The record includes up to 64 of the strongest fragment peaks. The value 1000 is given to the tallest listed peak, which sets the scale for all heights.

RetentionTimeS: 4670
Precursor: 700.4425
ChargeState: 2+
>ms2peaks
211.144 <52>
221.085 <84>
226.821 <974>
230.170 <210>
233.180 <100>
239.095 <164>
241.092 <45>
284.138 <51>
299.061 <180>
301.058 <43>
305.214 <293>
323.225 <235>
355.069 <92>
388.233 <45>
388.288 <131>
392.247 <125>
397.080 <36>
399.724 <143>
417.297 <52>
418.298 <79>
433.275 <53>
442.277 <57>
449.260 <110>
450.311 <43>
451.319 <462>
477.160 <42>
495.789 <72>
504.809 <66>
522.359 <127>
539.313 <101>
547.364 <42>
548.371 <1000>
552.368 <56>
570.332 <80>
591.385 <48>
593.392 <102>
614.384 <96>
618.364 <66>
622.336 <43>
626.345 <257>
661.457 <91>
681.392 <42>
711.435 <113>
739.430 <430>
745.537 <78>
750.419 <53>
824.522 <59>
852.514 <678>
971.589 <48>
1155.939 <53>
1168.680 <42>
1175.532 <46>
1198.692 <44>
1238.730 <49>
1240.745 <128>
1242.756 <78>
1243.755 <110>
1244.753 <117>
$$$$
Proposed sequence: (tmtpro)-SFSLLPK(tmtpro)
Certainty: very high
Mods: a TMTpro tag on the N-terminus and a TMTpro tag on K7 | Calculated monoisotopic mass: 1398.8732 Da | Mass error: -2.0 ppm | Explained intensity: 43% | Bonds covered: 6 of 6 | Taxon: Bdellovibrio bacteriovorus | Observed mass: 1398.870 Da | Order not fixed by the main ion series: none
Fragment annotation:
305.21  whole tag
392.25  b1
451.32  y1
539.31  b2
548.37  y2
626.35  b3
661.46  y3
711.44  a4
739.43  b4
824.52  a5
852.51  b5

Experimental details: This one is from Bdellovibrio bacteriovorus HD100. Experimental condition: strain: HD100 and K-12 MG1655; material: cell pellet; genotype: wild type; medium: Ca/HEPES buffer. The peptides result from digestion with trypsin. The peptides were measured on Orbitrap Fusion Lumos.